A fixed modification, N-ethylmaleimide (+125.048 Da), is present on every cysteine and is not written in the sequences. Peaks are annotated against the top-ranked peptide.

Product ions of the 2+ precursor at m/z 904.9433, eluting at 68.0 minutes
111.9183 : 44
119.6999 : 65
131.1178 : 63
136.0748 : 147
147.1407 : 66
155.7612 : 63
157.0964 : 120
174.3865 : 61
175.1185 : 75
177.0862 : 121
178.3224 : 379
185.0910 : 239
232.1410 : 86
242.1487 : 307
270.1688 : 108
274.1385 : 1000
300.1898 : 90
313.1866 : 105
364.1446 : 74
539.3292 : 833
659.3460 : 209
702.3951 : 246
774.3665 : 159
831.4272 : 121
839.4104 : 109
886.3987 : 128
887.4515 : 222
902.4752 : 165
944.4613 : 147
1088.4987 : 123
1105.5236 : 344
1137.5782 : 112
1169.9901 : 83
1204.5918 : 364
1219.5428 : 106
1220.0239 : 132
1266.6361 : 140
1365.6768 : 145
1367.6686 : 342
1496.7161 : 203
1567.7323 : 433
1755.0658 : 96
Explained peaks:
y1 +R	175.1185
y6	659.3460
y7 +D	774.3665
y8 +I	887.4515
y9 +W[Dioxidation]	1105.5236
y10 +V	1204.5918
y11 +Y	1367.6686
y13 +AE	1567.7323
b2 +IQ	242.1487
b3 +A	313.1866
y9-17	1088.4987
Y immonium	136.0748
Best candidate: IQAEYVW[Dioxidation]IDAENGLR - 90%
PTMs: dioxidation on W7 | Calculated monoisotopic mass: 1807.8741 Da | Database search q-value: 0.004 | From protein: Glutamine synthetase (RHTO0S_13e04434g, A0A061BC96) | Organism: Rhodotorula toruloides | Precursor neutral mass: 1807.872 Da | Order not shown by the fragments: I1-Q2, A10-L14

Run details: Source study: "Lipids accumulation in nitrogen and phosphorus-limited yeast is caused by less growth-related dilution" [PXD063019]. Species in the dataset: Yarrowia lipolytica and Rhodotorula toruloides. Sample details: strain: IFO0880; material: cells; method: label-free data-dependent acquisition, Orbitrap Fusion Lumos. Digested with trypsin. Peptides were fragmented with HCD.